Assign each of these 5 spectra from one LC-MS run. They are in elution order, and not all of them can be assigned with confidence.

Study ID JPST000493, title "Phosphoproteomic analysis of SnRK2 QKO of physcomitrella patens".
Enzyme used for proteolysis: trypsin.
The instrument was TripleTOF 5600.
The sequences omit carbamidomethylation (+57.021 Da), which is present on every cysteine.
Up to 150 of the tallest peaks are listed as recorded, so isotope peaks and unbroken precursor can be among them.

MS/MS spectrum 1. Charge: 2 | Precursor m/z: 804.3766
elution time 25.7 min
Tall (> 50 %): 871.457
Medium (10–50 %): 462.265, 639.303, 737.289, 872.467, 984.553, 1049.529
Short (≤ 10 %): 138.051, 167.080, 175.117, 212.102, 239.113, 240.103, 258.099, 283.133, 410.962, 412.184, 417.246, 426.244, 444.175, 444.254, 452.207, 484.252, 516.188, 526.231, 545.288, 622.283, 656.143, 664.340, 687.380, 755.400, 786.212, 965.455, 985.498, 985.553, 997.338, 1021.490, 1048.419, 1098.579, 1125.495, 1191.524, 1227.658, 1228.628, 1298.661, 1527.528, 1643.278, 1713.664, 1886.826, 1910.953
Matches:
#1 AAS(ph)AENLPSAAQLER - 0.99
PTMs: phosphorylation on S3 | Intensity explained: 59% | Observed mass: 1606.739 Da
Peak assignments:
  871.46 y8
  639.30 b7-H3PO4
  872.47 y8 13C
  737.29 b7
  984.55 y9
  755.40 precursor-H3PO4^2
  1098.58 y10
  212.10 b3-H3PO4
  526.23 b6-H3PO4
  687.38 y6
  1298.66 y12
  412.18 b5-H3PO4
  417.25 y3
  965.46 b11-H3PO4
  1227.66 y11
  175.12 y1
  1191.52 b12
  985.55 y9 13C

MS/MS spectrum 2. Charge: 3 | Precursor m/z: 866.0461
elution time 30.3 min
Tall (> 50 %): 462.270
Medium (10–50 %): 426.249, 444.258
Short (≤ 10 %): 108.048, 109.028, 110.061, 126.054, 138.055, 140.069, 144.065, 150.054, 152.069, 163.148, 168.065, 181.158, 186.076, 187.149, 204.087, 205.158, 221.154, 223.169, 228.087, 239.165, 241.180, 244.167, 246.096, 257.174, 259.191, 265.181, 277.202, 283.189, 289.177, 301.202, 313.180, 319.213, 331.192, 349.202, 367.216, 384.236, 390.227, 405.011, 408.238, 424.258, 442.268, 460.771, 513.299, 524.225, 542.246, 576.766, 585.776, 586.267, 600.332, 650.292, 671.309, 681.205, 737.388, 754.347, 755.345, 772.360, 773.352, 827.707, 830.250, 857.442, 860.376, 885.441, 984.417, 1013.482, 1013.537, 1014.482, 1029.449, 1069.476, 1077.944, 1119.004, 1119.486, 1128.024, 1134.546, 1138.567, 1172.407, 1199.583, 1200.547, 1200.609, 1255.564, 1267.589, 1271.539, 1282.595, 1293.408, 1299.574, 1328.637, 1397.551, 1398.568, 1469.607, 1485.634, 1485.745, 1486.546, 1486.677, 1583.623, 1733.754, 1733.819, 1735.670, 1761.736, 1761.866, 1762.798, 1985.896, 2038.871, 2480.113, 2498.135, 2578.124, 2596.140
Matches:
#1 RVDNGETISDTEGEFEHSAPT(ph)PK - 0.30
#2 RVDNGETISDTEGEFEHS(ph)APTPK - 0.15
#3 RVDNGETIS(ph)DTEGEFEHSAPTPK - 0.05
Localization is not certain.
Observed mass: 2595.116 Da
Peak assignments under the best match:
  204.09 y3-H2O^2
  671.31 b6
  244.17 y2
  772.36 b7
  1069.48 b10-H2O
  754.35 b7-H2O
  424.26 y4-H3PO4
  885.44 b8
  857.44 a8
  1485.63 b14-H2O
  585.78 b11-H2O^2
  1077.94 b20-NH3^2
  1299.57 b12-H2O
  586.27 b11-NH3^2
  860.38 precursor-NH3^3
  650.29 b12-H2O^2
  1029.45 b19-NH3^2
  1761.74 b16-H2O
  755.35 b7-H2O 13C

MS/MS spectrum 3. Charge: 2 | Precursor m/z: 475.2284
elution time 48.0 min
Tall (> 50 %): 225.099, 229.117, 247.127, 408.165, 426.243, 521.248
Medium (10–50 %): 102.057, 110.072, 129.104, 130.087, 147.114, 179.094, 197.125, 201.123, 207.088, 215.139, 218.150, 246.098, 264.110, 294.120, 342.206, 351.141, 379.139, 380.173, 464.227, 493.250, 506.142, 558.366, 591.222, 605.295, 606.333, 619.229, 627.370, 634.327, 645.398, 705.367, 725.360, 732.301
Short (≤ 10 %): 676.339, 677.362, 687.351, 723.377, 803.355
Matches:
#1 SHS(ph)GGLLAK - 0.70
#2 S(ph)HSGGLLAK - 0.30
Localization is not certain.
Observed mass: 948.442 Da
Peak assignments under the best match:
  426.24 precursor-H3PO4^2
  521.25 b6-H3PO4
  408.17 b5-H3PO4
  225.10 b2
  634.33 b7-H3PO4
  129.10 y1-H2O
  201.12 y2-NH3
  218.15 y2
  130.09 y1-NH3
  110.07 immonium H
  619.23 b6
  705.37 b8-H3PO4
  294.12 b3-H3PO4
  732.30 b7
  351.14 b4-H3PO4
  558.37 y6
  207.09 b2-H2O
  725.36 y7
  506.14 b5
  147.11 y1
  803.36 b8

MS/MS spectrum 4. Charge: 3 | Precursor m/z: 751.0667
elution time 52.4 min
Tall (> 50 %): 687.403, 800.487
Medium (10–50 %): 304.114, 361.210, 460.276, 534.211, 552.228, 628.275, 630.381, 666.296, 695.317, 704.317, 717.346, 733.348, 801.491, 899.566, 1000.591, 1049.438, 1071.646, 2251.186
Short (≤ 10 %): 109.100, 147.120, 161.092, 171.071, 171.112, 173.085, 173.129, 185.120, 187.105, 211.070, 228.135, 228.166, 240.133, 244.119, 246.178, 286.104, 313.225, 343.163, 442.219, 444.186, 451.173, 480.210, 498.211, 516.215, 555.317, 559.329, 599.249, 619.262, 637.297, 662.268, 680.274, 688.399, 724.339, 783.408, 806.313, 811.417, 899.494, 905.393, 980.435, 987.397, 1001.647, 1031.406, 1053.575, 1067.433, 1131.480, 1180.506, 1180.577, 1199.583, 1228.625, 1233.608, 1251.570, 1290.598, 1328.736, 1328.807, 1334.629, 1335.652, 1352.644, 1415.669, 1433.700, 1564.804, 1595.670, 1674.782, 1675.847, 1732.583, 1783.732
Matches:
#1 STDFTGAGSVGSIATVIGAVVDVK - 0.99
PTMs: none | Intensity explained: 57% | Observed mass: 2250.178 Da
Peak assignments:
  800.49 y8
  687.40 y7
  630.38 y6
  361.21 y3
  460.28 y4
  1071.65 y11
  1000.59 y10
  2251.19 precursor
  801.49 y8 13C
  1049.44 b12-H2O
  899.57 y9
  304.11 b3
  534.21 b5-H2O
  552.23 b5
  286.10 b3-H2O
  662.27 b7-H2O
  1564.80 b17
  1334.63 b15-H2O
  246.18 y2
  171.11 IG internal
  228.14 GAV internal
  905.39 b10-H2O
  980.44 b11
  1251.57 b14
  161.09 a2
  1352.64 b15
  1433.70 b16-H2O

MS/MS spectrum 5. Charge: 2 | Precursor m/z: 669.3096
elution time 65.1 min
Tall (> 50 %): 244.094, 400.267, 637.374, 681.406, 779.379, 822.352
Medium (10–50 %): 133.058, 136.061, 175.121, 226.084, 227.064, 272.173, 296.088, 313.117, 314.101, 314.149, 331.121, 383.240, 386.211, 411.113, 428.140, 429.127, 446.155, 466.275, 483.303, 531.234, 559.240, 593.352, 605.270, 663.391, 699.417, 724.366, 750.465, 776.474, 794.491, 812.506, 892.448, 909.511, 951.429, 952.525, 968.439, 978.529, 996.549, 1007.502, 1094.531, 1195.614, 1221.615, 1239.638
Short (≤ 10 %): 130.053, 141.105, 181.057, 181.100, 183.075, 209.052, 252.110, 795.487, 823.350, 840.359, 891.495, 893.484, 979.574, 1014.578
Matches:
#1 DQSDIPTT(ph)PKR - 0.95
PTMs: phosphorylation on T8 | Intensity explained: 50% | Observed mass: 1336.605 Da
Peak assignments:
  779.38 y6
  244.09 b2
  681.41 y6-H3PO4
  400.27 y3
  446.16 b4
  559.24 b5
  794.49 y7-H3PO4
  892.45 y7
  996.55 y9-H3PO4
  1094.53 y9
  483.30 y4-H3PO4
  227.06 b2-NH3
  428.14 b4-H2O
  605.27 PTT(ph)PK internal
  1007.50 y8
  175.12 y1
  226.08 b2-H2O
  383.24 y3-NH3
  313.12 b3-H2O
  429.13 b4-NH3
  909.51 y8-H3PO4
  314.10 b3-NH3
  331.12 b3
  840.36 b8-H3PO4
  795.49 y7-H3PO4 13C